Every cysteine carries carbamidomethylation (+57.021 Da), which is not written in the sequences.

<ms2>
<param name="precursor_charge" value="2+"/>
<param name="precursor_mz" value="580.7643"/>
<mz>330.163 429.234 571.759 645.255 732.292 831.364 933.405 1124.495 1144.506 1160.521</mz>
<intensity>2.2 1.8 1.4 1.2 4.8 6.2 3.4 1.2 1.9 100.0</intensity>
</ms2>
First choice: K(+72.02)EVSMDDHK
Estimated confidence: 0.40
Marked peaks: 1160.521 = parent+; 831.364 = y7+; 732.292 = y6+; 330.163 = b2+; 429.234 = b3+; 571.759 = parent-H2O++; 645.255 = y5+

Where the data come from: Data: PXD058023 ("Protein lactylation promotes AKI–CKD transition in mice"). Source species: Mus musculus. Experimental condition: material: kidney. The enzyme used for digestion was trypsin. Measured on timsTOF Pro. The software merged each recognised isotope cluster into one peak at charge 1.